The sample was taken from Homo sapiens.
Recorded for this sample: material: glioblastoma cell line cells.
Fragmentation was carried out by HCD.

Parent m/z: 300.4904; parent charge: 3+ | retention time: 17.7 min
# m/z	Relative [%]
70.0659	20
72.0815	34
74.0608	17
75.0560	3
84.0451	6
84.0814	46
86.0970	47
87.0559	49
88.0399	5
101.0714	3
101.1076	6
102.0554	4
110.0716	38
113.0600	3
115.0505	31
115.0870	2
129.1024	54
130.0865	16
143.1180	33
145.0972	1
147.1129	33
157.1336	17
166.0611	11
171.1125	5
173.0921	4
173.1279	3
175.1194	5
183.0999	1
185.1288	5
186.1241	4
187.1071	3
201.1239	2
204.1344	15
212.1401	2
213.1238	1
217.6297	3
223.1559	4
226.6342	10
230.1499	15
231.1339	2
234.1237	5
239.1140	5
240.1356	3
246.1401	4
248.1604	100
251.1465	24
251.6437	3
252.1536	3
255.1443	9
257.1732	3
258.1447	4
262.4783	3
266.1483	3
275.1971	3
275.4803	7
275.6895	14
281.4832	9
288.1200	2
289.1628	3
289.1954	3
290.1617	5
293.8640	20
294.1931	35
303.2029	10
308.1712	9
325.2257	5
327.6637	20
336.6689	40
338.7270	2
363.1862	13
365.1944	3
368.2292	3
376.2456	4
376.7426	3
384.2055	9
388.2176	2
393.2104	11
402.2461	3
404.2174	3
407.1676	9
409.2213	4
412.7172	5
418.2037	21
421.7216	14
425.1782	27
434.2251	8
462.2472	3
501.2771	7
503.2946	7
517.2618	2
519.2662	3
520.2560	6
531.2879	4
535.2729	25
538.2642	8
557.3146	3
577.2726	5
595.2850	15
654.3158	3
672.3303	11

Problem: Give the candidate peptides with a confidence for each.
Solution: GGIHTADTK (0.99)

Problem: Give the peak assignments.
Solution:
248.1604	y2
129.1024	y1-H2O
87.0559	a2
86.0970	imm L/I
84.0814	imm K-NH3
336.6689	y6^2+
110.0716	imm H
143.1180	internal-GI-CO
147.1129	y1
115.0505	b2
425.1782	internal-HTAD
535.2729	y5
327.6637	y6-H2O^2+
74.0608	y1^2+
130.0865	y1-NH3
230.1499	y2-H2O
421.7216	y8^2+
363.1862	y3
672.3303	y6
393.2104	y7^2+
308.1712	internal-GIH
281.4832	y8^3+
384.2055	y7-H2O^2+
434.2251	y4
101.1076	imm K
88.0399	imm D
239.1140	internal-HT
412.7172	y8-H2O^2+
171.1125	internal-GI
409.2213	internal-GIHT
173.0921	y3-H2O^2+
654.3158	y6-H2O
365.1944	b4
519.2662	b6-H2O
262.4783	y7^3+
288.1200	internal-TAD
231.1339	y2-NH3
517.2618	y5-H2O
183.0999	b4^2+